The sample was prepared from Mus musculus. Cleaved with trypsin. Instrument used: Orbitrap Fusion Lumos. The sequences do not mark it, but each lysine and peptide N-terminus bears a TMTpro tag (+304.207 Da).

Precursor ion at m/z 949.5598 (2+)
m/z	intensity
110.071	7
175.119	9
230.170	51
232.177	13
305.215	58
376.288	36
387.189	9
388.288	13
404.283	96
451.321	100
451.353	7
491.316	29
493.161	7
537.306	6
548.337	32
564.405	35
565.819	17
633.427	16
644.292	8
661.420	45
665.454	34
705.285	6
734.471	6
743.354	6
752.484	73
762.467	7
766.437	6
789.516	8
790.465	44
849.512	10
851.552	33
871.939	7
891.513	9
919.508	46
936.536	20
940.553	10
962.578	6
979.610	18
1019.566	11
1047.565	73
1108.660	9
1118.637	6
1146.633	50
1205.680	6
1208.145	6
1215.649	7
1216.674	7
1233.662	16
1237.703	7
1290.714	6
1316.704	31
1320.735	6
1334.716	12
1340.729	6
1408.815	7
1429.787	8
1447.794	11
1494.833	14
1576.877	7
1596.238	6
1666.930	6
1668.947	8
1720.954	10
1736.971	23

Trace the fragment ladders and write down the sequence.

Precursor record: m/z 949.5598 | charge 2+ | neutral mass 1897.105 Da.

In the y series, reading runs from the C-terminus and begins at water plus a proton (19.018):
y1 451.321: +432.303 = K(+304.21)
y2 564.405: +113.084 = L/I
y3 665.454: +101.049 = T
y4 752.484: +87.030 = S
y5 851.552: +99.068 = V
y6 979.610: +128.058 = Q
y7 1108.660: +129.050 = E
y8 1237.703: +129.043 = E
y 1494.833: +257.130 = a gap consistent with A + W, or R + T
MH+ - last y ion: 403.28 = V with the terminal +304.21

b series | from N-terminus | start H+ (1.007):
b1 404.283: +403.276 = V with the terminal +304.21
b2 491.316: +87.033 = S
b3 548.337: +57.021 = G
b4 661.420: +113.083 = L/I
b5 790.465: +129.045 = E
b6 919.508: +129.043 = E
b7 1047.565: +128.057 = Q
b8 1146.633: +99.068 = V
b9 1233.662: +87.029 = S
b10 1334.716: +101.054 = T
b11 1447.794: +113.078 = L/I
From: last b ion; to: whole peptide (MH+ - H2O); difference: 432.31 = K(+304.21)

The sequence assigned to this spectrum is VSGLEEQVSTLK, and its computed mass is 1897.102 Da. The ladders do not distinguish L from I.

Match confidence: almost certain, 99%
Matched peaks:
intact tag 305.215
a(1) 376.288
int SGLE 387.189
b(1) 404.283
y(1) 451.321
b(2) 491.316
b(3) 548.337
y(2) 564.405
a(4) 633.427
b(4) 661.420
y(3) 665.454
y(4)-H2O 734.471
y(4) 752.484
a(5) 762.467
b(5) 790.465
y(5) 851.552
a(6) 891.513
b(6) 919.508
p-H2O(2+) 940.553
y(6)-NH3 962.578
y(6) 979.610
a(7) 1019.566
b(7) 1047.565
y(7) 1108.660
a(8) 1118.637
b(8) 1146.633
b(9)-H2O 1215.649
b(9) 1233.662
y(8) 1237.703
b(10)-H2O 1316.704
b(10) 1334.716
b(11)-H2O 1429.787
b(11) 1447.794
y(11) 1494.833